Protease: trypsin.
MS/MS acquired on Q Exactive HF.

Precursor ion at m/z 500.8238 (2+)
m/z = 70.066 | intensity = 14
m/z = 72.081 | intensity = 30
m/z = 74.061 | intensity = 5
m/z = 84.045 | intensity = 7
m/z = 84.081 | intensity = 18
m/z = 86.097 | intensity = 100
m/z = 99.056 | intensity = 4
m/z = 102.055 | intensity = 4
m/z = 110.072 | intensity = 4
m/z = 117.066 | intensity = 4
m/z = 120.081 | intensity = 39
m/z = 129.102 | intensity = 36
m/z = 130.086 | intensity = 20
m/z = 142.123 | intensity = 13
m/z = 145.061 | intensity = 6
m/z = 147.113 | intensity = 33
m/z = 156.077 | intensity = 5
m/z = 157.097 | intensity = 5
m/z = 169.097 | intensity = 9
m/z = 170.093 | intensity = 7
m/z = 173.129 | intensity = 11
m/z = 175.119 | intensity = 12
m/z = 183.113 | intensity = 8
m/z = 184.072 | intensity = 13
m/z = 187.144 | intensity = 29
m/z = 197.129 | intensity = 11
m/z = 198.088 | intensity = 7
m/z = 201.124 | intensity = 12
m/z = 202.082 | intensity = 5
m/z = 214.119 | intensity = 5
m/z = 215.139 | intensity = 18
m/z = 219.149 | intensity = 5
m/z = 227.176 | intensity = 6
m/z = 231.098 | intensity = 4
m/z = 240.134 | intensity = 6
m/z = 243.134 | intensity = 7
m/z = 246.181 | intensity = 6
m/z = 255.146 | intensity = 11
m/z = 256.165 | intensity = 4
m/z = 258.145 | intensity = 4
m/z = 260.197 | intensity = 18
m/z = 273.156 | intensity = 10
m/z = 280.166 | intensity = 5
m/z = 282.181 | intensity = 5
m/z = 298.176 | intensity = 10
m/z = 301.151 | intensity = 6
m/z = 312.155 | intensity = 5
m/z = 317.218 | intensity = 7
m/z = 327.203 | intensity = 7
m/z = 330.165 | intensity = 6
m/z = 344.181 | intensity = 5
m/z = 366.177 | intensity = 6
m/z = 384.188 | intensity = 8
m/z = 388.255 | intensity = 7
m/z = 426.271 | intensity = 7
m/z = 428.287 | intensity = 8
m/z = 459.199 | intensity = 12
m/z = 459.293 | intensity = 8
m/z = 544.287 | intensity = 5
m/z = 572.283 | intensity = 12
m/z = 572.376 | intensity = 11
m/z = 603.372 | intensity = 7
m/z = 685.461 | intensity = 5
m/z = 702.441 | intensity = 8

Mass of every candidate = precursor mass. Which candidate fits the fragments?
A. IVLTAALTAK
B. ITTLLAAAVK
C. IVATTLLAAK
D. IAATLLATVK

The answer is B, ITTLLAAAVK. Series b and y, matched ions: 1 for A, 8 for B, 1 for C and 3 for D.

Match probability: 99%
Peak assignments:
86.097 imm. L/I
129.102 y1-H2O
147.113 y1
72.081 imm. V
187.144 a2
130.086 y1-NH3
215.139 b2
84.081 imm. K-NH3
197.129 b2-H2O
572.376 y6
298.176 b3-H2O
459.293 y5
327.203 internal LAAA
388.255 y4
317.218 y3
246.181 y2
227.176 internal LL
74.061 imm. T
214.119 internal AAA
685.461 y7
256.165 internal LAA